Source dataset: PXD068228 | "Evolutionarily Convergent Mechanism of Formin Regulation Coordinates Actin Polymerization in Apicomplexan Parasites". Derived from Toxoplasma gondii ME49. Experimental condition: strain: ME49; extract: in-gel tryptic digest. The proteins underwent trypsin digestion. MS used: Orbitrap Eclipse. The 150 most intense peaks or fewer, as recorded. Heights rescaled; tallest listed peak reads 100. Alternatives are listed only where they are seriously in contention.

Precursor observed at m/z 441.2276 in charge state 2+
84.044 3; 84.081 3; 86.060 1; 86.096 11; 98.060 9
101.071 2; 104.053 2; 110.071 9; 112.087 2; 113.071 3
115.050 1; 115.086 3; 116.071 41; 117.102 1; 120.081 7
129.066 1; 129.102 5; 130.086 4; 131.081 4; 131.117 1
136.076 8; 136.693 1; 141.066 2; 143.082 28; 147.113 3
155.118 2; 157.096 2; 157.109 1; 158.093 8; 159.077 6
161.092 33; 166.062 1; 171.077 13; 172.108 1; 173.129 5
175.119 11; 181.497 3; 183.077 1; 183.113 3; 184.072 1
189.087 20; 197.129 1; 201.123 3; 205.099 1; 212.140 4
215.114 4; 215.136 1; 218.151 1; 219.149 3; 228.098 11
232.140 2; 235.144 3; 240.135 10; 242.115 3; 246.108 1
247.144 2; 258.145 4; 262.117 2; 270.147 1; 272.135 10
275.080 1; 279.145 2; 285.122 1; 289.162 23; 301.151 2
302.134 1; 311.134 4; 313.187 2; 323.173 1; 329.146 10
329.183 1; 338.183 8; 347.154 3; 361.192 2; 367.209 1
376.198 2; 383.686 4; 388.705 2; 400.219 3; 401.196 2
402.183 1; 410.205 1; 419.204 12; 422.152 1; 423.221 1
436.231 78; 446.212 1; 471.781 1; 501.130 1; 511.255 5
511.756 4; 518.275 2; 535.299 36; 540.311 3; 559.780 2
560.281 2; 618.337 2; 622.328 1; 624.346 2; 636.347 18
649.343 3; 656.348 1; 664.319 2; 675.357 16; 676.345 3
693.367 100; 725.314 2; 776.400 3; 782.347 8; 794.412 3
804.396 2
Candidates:
- STGTVFGGR | 0.99
Modifications: none | Formula: C37H60N12O13 | Precursor mass error: +0.4 ppm | Explained intensity: 67% | Protein: Uncharacterized protein (TGME49_232130, A0A125YLA3) | Location: 424-432
Peak assignments:
693.37: y7
436.23: y4
535.30: y5
161.09: a2
289.16: y3
189.09: b2
636.35: y6
675.36: y7-H2O
171.08: b2-H2O
419.20: y4-NH3
175.12: y1
228.10: b3-H2O
272.14: y3-NH3
329.15: b4-H2O
240.14: int(GTV-H2O)
158.09: y1-NH3
338.18: y7-H2O²⁺
120.08: imm(F)
159.08: int(TG)
173.13: int(TV-CO)
215.11: y2-NH3
131.08: int(TG-CO)
258.15: int(GTV)
676.35: y7-NH3
201.12: int(TV)
219.15: int(VF-CO)
776.40: y8-H2O
183.11: int(TV-H2O)
794.41: y8
347.15: b4
112.09: imm(R-NH3)
262.12: int(FGG)
247.14: int(VF)
388.71: y8-H2O²⁺
518.28: y5-NH3
618.34: y6-H2O
232.14: y2
141.07: int(TG-H2O)
246.11: b3
205.10: int(FG)
157.11: y1-H2O
115.05: int(GG)